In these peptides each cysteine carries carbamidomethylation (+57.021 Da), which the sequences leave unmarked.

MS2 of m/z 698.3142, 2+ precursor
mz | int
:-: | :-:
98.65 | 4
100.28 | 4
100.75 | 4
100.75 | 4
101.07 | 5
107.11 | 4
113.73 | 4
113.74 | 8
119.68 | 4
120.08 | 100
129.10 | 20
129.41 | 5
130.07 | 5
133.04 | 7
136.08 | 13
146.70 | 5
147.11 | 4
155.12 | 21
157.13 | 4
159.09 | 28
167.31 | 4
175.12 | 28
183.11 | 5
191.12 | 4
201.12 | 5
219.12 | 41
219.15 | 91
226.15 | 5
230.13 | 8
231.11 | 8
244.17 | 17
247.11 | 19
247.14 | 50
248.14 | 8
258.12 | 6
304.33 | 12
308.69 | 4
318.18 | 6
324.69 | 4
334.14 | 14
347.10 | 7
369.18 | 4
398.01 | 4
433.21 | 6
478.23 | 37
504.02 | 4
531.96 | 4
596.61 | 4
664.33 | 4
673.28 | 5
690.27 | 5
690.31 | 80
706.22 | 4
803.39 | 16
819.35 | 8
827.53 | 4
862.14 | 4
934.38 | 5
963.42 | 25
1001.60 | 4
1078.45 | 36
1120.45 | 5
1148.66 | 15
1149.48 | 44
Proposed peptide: VFADCLPDSSER, confident, 99%
Monoisotopic mass: 1394.6136 Da
Backbone bonds with an ion: 6 of 11
Precursor neutral mass: 1394.614 Da
Fragment ions: 120.08 (imm(F)); 133.04 (imm(C(cam))); 175.12 (y1); 219.15 (a2); 247.14 (b2); 318.18 (b3); 334.14 (int. FAD); 347.10 (int. ADC); 433.21 (b4); 478.23 (y4); 673.28 (y6-NH3); 690.31 (y6); 963.42 (y8); 1078.45 (y9); 1149.48 (y10)

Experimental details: For digestion, trypsin was used. Acquisition instrument: Q Exactive.